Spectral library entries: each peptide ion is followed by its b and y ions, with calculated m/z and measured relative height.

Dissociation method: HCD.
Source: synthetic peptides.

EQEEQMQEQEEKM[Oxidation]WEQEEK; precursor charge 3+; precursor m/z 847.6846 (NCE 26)
147.113 (400) y1
258.108 (2200) b2
276.155 (500) y2
387.151 (1000) b3
405.198 (400) y3
533.257 (600) y4
562.258 (700) y8 2+
626.779 (1000) y9 2+
644.252 (200) b5
662.299 (800) y5
691.301 (1400) y10 2+
755.330 (2000) y11 2+
775.293 (200) b6
819.851 (3701) y12 2+
848.378 (10000) y6
883.881 (5498) y13 2+
949.401 (8301) y14 2+
995.414 (700) y7
1004.899 (2500) b15 2+
1013.430 (6401) y15 2+
1077.951 (5098) y16 2+
1123.509 (100) y8
1142.473 (6699) y17 2+

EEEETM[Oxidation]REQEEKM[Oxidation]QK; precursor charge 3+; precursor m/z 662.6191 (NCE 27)
147.113 (909) y1
259.092 (4092) b2
388.135 (454) b3
422.207 (909) y3
468.726 (909) y7 2+
550.302 (909) y4
611.298 (1364) y9 2+
679.344 (909) y5
684.816 (2273) y10 2+
735.340 (5000) y11 2+
799.861 (4546) y12 2+
808.387 (909) y6
864.382 (10000) y13 2+
920.372 (1364) b14 2+
928.904 (909) y14 2+

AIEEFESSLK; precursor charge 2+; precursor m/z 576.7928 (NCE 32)
147.113 (1200) y1
185.128 (5400) b2
260.197 (1000) y2
314.171 (900) b3
347.229 (1600) y3
355.690 (700) y6 2+
434.261 (3401) y4
443.214 (300) b4
541.274 (100) y9 2+
563.304 (2100) y5
710.372 (3799) y6
839.415 (3601) y7
968.457 (10000) y8
1081.541 (100) y9

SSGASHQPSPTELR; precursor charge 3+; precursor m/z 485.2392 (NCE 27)
175.071 (2800) b2
175.119 (600) y1
232.093 (300) b3
288.203 (300) y2
303.130 (200) b4
308.177 (1899) y5 2+
328.143 (200) b7 2+
376.670 (600) b8 2+
400.219 (500) y7 2+
417.246 (300) y3
420.186 (500) b9 2+
464.248 (100) y8 2+
518.293 (900) y4
532.778 (400) y9 2+
576.294 (900) y10 2+
611.812 (600) y11 2+
615.346 (8301) y5
640.323 (10000) y12 2+
655.279 (1000) b7
683.839 (2200) y13 2+
702.378 (600) y6
752.332 (300) b8
799.431 (6099) y7
839.364 (300) b9
927.489 (800) y8

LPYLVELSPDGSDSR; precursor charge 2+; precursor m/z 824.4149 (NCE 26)
175.119 (300) y1
211.144 (2000) b2
262.151 (3401) y2
374.207 (6899) b3
377.178 (100) y3
487.292 (3701) b4
521.231 (2500) y5
586.360 (3201) b5
636.258 (300) y6
715.403 (4399) b6
719.346 (300) y13 2+
733.311 (7402) y7
767.873 (3601) y14 2+
820.343 (10000) y8
828.487 (2300) b7
915.519 (1100) b8
933.427 (4900) y9
1062.470 (7900) y10
1127.598 (200) b10
1161.538 (5498) y11
1274.622 (2300) y12
1386.679 (400) b13
1437.686 (1700) y13
1534.738 (200) y14

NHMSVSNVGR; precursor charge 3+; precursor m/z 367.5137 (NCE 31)
175.119 (7700) y1
232.140 (8599) y2
252.109 (10000) b2
331.209 (6201) y3
383.150 (6699) b3
445.252 (5200) y4
470.182 (7402) b4
493.745 (400) y9 2+
532.284 (5698) y5

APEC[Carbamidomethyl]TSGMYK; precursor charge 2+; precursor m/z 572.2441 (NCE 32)
147.113 (1100) y1
169.097 (1500) b2
298.140 (500) b3
310.176 (1200) y2
423.678 (2200) y7 2+
441.217 (300) y3
498.238 (500) y4
536.726 (10000) y9 2+
585.270 (1100) y5
686.318 (1700) y6
703.272 (100) b7
834.312 (200) b8
846.348 (5298) y7
975.391 (3899) y8
1072.444 (500) y9

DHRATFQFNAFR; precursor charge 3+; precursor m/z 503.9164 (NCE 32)
175.119 (2100) y1
205.101 (600) b3 2+
240.619 (500) b4 2+
253.093 (1300) b2
291.143 (2400) b5 2+
322.187 (1400) y2
327.672 (200) y5 2+
364.677 (1500) b6 2+
393.224 (3501) y3
409.194 (500) b3
428.707 (3999) b7 2+
480.231 (1000) b4
502.241 (600) b8 2+
507.267 (8101) y4
559.262 (300) b9 2+
581.279 (3101) b5
594.781 (100) b10 2+
629.328 (1600) y10 2+
654.336 (10000) y5
728.347 (3401) b6
782.394 (2500) y6
856.406 (2300) b7
929.463 (400) y7
1003.474 (300) b8

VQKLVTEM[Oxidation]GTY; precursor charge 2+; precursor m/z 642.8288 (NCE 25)
182.081 (3701) y1
228.134 (7300) b2
283.129 (2200) y2
340.150 (1000) y3
356.229 (1600) b3
469.313 (3999) b4
473.257 (500) b8 2+
487.186 (2900) y4
501.768 (1100) b9 2+
552.292 (3799) b10 2+
568.382 (10000) b5
593.295 (1000) y10 2+
616.228 (1500) y5
669.429 (2000) b6
717.276 (6699) y6
798.472 (1500) b7
816.344 (1000) y7
929.428 (1500) y8
945.507 (1899) b8
1002.529 (1400) b9
1057.523 (5098) y9
1103.577 (1500) b10
1185.582 (500) y10

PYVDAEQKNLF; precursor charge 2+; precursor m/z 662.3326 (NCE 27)
166.086 (1318) y1
261.123 (10000) b2
279.170 (1208) y2
360.192 (2966) b3
393.213 (220) y3
466.230 (549) b8 2+
475.219 (2637) b4
521.308 (1428) y4
523.251 (3735) b9 2+
546.256 (1099) b5
579.793 (3955) b10 2+
649.367 (1099) y5
675.298 (1648) b6
778.409 (989) y6
803.357 (1868) b7
849.446 (1538) y7
931.452 (2527) b8
964.473 (3955) y8
1045.495 (1978) b9
1063.542 (4504) y9
1158.579 (769) b10
1226.605 (1428) y10